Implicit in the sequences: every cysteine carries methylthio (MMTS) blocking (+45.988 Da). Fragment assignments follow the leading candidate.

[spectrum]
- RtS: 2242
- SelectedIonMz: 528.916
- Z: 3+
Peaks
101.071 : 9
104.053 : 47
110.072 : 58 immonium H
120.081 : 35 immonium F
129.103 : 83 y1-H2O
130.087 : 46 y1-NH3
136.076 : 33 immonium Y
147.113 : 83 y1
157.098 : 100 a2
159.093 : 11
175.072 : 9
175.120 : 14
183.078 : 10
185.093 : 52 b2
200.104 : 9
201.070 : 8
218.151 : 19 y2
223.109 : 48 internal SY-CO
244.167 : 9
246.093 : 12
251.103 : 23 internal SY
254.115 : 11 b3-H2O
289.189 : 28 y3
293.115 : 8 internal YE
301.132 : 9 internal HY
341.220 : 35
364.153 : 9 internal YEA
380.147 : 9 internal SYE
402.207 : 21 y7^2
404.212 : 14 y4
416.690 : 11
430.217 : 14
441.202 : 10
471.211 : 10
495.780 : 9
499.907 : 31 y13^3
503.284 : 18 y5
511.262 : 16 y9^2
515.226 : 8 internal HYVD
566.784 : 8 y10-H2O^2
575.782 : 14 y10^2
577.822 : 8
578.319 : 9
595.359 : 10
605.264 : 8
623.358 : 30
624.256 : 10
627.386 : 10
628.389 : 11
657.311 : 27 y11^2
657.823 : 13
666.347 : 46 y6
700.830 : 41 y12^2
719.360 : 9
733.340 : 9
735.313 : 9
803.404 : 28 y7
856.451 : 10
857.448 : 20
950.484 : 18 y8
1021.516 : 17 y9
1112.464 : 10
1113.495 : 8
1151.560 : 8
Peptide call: SPSYEAFHYVDAAK
Probability correct: 99%
Competing matches: none close
Modifications: none; Molecular formula: C73H101N17O23; Theoretical neutral mass: 1583.7256 Da; Explained intensity: 70%; Bonds covered: 13 of 13; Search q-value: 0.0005; Protein: Uncharacterized vacuolar membrane protein YNL115C (YNL115C, P53925); Location: 307-320; Taxon: Saccharomyces cerevisiae; Observed mass: 1583.726 Da; Peptide ends: one end was not made by the enzyme

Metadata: Organism of origin: Saccharomyces cerevisiae. Protease used: trypsin.